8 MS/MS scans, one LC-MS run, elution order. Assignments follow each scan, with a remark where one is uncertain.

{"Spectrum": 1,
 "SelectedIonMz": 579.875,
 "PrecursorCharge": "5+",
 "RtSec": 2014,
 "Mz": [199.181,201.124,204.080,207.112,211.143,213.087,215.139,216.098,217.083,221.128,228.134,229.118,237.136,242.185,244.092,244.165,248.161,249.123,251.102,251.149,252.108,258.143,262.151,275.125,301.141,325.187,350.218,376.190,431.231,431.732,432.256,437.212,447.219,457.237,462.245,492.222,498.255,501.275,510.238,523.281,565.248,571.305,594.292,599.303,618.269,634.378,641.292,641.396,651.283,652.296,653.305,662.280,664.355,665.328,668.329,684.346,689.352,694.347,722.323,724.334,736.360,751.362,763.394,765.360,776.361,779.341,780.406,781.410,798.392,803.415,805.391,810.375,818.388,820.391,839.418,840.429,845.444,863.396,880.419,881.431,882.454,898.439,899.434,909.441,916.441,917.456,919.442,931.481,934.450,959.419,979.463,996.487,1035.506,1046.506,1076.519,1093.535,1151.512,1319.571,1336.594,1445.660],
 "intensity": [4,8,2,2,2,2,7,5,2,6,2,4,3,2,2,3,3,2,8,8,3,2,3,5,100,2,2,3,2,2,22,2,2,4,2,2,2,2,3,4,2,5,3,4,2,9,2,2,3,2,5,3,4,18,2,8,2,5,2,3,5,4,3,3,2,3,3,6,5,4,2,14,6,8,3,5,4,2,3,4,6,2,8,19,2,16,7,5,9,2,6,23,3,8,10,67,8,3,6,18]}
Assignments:
y2 +SR	262.151
y4 +GL	432.256
y6 +HN(deam)	684.346
y7 +N	798.392
y8 +T	899.434
y9 +P	996.487
y10 +P	1093.535
b2 +ID	229.118
y8-H2O	881.431
y9-NH3	979.463
y10-NH3	1076.519
a2	201.124
internal GLS	258.143
internal PIN	325.187
internal PINH	462.245
internal PINHH	599.303
internal PINHHH	736.360
Top candidate: IDPINHHHHYDQGHTPPTNHN(deam)GLSR
Assignment confidence: 90%
Calculated monoisotopic mass: 2894.3345 Da; Explained intensity: 28%

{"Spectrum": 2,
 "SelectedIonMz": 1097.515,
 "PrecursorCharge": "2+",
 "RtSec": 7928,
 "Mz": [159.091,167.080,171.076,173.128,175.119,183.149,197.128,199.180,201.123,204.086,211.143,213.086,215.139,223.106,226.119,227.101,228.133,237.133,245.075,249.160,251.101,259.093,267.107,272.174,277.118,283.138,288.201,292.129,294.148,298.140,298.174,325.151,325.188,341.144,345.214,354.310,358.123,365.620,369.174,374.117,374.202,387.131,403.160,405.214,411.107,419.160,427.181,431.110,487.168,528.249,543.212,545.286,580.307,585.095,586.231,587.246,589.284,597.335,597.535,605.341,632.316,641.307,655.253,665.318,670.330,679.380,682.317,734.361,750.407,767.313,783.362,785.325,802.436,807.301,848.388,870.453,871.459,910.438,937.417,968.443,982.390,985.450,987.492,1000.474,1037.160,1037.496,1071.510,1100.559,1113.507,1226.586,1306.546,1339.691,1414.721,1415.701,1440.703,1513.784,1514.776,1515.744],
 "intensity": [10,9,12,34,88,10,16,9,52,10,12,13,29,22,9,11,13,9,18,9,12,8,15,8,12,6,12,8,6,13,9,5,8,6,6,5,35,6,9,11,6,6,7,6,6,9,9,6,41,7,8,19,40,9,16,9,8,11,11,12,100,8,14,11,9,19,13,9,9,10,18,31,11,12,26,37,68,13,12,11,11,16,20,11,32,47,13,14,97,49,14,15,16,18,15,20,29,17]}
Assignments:
y1 +R	175.119
y2 +L	288.201
y4 +PC(cam)	545.286
y5 +S	632.316
y7 +TD	848.388
y8 +H	985.450
y10 +GA	1113.507
y11 +L	1226.586
y12 +L	1339.691
y12^2	670.330
y13 +T	1440.703
b2 +FE	277.118
b9	968.443
b13-NH3^2	665.318
Top candidate: FETGN(deam)GFTLLGAHTDSPC(cam)LR
Assignment confidence: 90%
Calculated monoisotopic mass: 2193.0161 Da; Explained intensity: 28%

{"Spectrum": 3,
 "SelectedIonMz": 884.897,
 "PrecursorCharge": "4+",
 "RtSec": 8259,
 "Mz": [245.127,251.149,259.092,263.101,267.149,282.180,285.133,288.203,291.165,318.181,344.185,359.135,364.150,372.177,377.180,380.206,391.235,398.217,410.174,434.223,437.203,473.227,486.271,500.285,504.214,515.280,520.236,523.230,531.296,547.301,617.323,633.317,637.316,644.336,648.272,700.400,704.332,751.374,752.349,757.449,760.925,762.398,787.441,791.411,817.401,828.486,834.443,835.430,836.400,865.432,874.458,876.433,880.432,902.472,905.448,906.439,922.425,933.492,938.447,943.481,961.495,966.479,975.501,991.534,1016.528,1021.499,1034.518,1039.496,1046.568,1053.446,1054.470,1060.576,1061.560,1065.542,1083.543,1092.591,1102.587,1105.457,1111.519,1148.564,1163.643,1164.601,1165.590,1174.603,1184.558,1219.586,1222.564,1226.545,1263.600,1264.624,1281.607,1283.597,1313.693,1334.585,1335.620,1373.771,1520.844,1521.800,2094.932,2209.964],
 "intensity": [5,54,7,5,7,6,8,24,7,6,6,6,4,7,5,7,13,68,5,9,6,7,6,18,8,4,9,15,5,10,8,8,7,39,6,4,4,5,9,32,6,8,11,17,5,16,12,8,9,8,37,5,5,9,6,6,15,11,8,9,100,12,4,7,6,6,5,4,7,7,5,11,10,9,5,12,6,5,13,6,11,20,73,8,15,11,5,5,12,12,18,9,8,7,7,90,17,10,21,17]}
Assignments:
y3 +GSK	291.165
y5 +ND	520.236
y6 +I	633.317
y9 +SAM	922.425
y10 +V	1021.499
y11 +Y	1184.558
y12 +P	1281.607
y19	2094.932
y20 +N(deam)	2209.964
y22^2 +NQ	1226.545
y12-H2O	1263.600
y24-H2O^2	1334.585
Top candidate: GLAVFFDTYANQN(deam)GEHSHEHPYVSAMINDGSK
Assignment confidence: 75%
Also possible: GLAVFFDTYAN(deam)QNGEHSHEHPYVSAMINDGSK (10%)

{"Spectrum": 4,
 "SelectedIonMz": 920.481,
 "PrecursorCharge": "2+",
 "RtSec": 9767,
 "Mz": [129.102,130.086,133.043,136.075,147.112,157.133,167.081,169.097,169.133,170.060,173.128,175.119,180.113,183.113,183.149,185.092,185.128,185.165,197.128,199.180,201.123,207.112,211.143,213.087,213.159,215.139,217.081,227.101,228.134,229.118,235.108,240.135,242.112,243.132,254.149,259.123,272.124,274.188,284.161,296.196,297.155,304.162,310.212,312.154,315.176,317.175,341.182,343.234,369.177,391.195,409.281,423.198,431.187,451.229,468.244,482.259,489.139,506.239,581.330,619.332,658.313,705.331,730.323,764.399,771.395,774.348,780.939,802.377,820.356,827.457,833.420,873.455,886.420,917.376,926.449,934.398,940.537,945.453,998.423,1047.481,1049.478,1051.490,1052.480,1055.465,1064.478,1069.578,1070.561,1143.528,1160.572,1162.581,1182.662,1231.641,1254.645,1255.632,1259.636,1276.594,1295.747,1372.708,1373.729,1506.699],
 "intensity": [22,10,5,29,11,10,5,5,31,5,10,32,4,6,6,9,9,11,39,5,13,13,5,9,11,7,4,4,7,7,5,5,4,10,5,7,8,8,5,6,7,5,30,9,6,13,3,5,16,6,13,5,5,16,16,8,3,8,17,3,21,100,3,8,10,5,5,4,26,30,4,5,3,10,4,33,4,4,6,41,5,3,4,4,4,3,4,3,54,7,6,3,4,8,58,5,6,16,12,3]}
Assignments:
y1 +R	175.119
y2 +E	304.162
y3 +S	391.195
y6 +GAW	705.331
y7 +N(deam)	820.356
y8 +N	934.398
y9 +L	1047.481
y10 +L	1160.572
y11 +V	1259.636
y12 +I	1372.708
b3 +VGD	272.124
b4 +P	369.177
b5 +V	468.244
b6 +I	581.330
y8-NH3	917.376
y10-NH3	1143.528
a2	129.102
a4	341.182
internal PV-CO	169.133
internal DP-CO	185.092
internal VI-CO	185.165
internal PV	197.128
internal DP	213.087
internal VI	213.159
internal SE	217.081
internal LN	228.134
internal PVI	310.212
internal DPV	312.154
internal PVIV	409.281
Top candidate: VGDPVIVLLNN(deam)GAWSER
Assignment confidence: 99%
Calculated monoisotopic mass: 1838.9527 Da; Explained intensity: 56%

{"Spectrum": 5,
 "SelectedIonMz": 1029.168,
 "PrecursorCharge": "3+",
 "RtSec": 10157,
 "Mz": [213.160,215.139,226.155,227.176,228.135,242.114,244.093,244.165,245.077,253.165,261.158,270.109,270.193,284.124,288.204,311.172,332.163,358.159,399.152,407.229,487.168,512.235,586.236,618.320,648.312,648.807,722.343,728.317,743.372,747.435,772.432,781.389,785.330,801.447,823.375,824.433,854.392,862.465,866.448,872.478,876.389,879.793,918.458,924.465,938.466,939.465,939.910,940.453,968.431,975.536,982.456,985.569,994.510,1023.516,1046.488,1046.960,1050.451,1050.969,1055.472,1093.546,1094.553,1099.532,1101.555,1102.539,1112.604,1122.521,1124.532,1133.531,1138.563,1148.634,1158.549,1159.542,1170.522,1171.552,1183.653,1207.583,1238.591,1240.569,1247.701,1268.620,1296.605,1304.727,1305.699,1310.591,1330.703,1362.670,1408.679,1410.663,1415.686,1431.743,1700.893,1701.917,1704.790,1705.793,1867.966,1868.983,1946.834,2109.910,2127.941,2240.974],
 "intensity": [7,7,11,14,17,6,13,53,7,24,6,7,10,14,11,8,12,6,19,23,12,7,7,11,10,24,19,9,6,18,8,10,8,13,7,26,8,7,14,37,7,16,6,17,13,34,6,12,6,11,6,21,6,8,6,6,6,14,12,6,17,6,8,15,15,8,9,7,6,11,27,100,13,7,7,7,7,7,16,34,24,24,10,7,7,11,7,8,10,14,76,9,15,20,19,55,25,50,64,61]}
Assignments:
y2 +PK	244.165
y3 +Y	407.229
y6 +LNI	747.435
y22^2	1310.591
y24^2 +PV	1408.679
b2 +IR	270.193
b7	824.433
b8 +D	939.465
b9 +Y	1102.539
b10 +G	1159.542
b11 +H	1296.605
b11^2	648.807
b12^2 +F	722.343
b14 +FN	1704.790
b17^2 +GDS	982.456
y2-H2O	226.155
b2-NH3	253.165
b17-NH3	1946.834
b18-NH3	2109.910
b18-NH3^2	1055.472
precursor-NH3^3	1023.516
internal PVN	311.172
b14 isotope	1705.793
Top candidate: IRPVNEN(deam)DYGHFFNGDSYIVLNIYPK
Assignment confidence: 60%
Also possible: IRPVN(deam)ENDYGHFFNGDSYIVLNIYPK (25%)
Localization is not certain.

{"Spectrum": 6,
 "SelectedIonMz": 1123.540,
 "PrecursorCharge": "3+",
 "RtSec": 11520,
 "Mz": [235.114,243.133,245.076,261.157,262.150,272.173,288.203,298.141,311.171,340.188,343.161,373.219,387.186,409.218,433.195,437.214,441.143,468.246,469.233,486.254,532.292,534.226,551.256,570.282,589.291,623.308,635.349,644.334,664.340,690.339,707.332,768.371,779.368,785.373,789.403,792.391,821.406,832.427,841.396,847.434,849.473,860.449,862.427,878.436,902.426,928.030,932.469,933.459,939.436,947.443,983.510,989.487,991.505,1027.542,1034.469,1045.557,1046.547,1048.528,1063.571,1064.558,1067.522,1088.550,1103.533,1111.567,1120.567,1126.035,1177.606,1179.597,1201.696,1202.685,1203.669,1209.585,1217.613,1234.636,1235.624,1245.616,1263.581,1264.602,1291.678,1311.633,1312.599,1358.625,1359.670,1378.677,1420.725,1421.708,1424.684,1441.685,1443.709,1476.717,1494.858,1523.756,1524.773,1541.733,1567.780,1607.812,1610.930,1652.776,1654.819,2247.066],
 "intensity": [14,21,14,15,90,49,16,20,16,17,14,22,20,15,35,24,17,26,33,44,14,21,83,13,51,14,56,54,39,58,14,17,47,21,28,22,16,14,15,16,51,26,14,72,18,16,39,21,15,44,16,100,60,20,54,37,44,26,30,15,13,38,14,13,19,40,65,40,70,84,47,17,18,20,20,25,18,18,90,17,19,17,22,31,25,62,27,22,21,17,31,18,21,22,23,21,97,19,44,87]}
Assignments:
y2 +PR	272.173
y3 +T	373.219
y5 +YV	635.349
y7 +TI	849.473
y9 +DV	1063.571
y9^2	532.292
y11 +LD	1291.678
y12 +E	1420.725
y13 +F	1567.780
y14 +S	1654.819
b8	947.443
b9 +S	1034.469
b12 +PIN	1358.625
y9-H2O	1045.557
y9-NH3	1046.547
Top candidate: GSQLNFHYSPINNLESFELDDVTIYVTPR
Assignment confidence: 90%
Calculated monoisotopic mass: 3367.6361 Da; Explained intensity: 19%; Peptide ends: one end was not made by the enzyme

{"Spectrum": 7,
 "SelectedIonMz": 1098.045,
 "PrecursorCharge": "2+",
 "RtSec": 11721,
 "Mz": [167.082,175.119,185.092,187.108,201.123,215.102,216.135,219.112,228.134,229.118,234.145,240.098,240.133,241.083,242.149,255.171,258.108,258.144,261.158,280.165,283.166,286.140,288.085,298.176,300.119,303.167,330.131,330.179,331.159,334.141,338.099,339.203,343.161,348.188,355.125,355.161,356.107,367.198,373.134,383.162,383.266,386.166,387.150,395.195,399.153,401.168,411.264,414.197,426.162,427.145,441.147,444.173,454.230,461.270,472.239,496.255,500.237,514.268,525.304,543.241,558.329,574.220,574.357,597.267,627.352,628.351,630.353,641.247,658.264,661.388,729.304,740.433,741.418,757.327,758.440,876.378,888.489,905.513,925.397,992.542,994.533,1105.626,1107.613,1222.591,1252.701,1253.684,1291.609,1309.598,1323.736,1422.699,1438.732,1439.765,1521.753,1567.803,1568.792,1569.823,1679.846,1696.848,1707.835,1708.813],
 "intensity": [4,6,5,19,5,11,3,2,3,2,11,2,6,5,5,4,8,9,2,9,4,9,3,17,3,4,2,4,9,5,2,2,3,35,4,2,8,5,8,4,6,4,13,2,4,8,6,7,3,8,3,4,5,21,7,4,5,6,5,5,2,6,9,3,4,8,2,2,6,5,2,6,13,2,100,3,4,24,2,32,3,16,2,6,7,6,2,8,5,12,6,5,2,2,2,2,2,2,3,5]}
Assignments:
y2 +SK	234.145
y3 +N	348.188
y4 +I	461.270
y5 +L	574.357
y6 +S	661.388
y7 +P	758.440
y8 +F	905.513
y9 +S	992.542
y10 +L	1105.626
y11 +F	1252.701
y12 +A	1323.736
y14 +ED	1567.803
b2 +DV	215.102
b3 +N(deam)	330.131
b4 +G	387.150
b5 +I	500.237
b7 +QE	757.327
y2-H2O	216.135
y3-H2O	330.179
y3-NH3	331.159
y7-H2O	740.433
y7-NH3	741.418
y8-NH3	888.489
b9-H2O	925.397
a2	187.108
a5	472.239
internal PS-H2O	167.082
internal PS	185.092
internal LS	201.123
internal AF	219.112
internal IN	228.134
internal QE-H2O	240.098
internal IQ	242.149
internal QE	258.108
internal FL	261.158
internal PSL-H2O	280.165
internal N(deam)GI	286.140
internal PSL	298.176
internal DAF	334.141
internal QED-H2O	355.125
internal QED	373.134
internal N(deam)GIQ	414.197
internal QEDA	444.173
internal PSLIN	525.304
Top candidate: DVN(deam)GIQEDAFLSFPSLINSK
Assignment confidence: 98%
Calculated monoisotopic mass: 2194.0794 Da; Explained intensity: 66%

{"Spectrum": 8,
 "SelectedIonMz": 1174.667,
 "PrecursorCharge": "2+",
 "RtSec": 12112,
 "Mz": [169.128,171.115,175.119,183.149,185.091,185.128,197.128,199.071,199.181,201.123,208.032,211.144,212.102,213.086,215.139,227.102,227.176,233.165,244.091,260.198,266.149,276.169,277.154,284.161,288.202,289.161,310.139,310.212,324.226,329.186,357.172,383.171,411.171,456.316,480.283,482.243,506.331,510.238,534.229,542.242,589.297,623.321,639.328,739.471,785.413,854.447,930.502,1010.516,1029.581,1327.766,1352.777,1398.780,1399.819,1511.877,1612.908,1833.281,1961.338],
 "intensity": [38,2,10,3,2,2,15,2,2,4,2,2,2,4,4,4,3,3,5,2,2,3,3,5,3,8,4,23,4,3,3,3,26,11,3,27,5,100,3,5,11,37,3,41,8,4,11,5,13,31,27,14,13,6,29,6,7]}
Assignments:
y2 +IK	260.198
y4 +PV	456.316
y7 +PVS	739.471
y12	1327.766
y13 +A	1398.780
y14 +L	1511.877
y15 +T	1612.908
b4	411.171
b5 +V	510.238
b6 +L	623.321
a4	383.171
a5	482.243
internal LP-CO	183.149
internal SP	185.091
internal LA	185.128
internal PV	197.128
internal LI-CO	199.181
internal LP	211.144
internal PD	213.086
internal IT	215.139
internal LI	227.176
internal PVS-H2O	266.149
internal FK	276.169
internal PVS	284.161
internal LPV	310.212
internal PVSPV	480.283
internal PDTFK	589.297
Top candidate: C(pyrocam)GLPVLITLAPDTFKPVSPVIK
Assignment confidence: 35%

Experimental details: Taxon: Schistosoma mansoni. Conditions of this sample: material: male posterior third (back end); time: adult, 45 days after mouse infection; sex: male. Digested with trypsin.